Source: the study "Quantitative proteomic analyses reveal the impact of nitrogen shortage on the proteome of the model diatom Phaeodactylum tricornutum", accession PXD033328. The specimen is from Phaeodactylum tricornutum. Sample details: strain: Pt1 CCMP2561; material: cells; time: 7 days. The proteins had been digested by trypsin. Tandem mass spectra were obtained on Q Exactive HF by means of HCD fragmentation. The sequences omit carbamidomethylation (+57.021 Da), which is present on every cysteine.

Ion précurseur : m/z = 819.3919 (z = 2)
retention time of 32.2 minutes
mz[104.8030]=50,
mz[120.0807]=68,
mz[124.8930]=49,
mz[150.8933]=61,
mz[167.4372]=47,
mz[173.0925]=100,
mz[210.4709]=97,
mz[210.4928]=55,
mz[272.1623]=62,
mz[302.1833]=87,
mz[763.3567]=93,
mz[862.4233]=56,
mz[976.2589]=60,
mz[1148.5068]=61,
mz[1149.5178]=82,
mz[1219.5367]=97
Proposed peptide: TAVFAGNDVGGTCVNR
Confidence in the match: fairly high
Mods: only the fixed ones | Elemental formula: C67H108N22O24S | Matched intensity: 55% | Protein: FAD/NAD(P)-binding domain-containing protein (PTTT1_LOCUS20566, A0A8J9TKW6) | Position in protein: 89-104 | Taxon: Phaeodactylum tricornutum | Observed mass: 1636.769 Da | Residues the ladder does not order: T1-A2, G6-D8, G10-R16
Fragment assignments:
120.0807,Imm-F
173.0925,b2
272.1623,b3
763.3567,y7
862.4233,y8
1148.5068,y11
1149.5178,y11 M+1
1219.5367,y12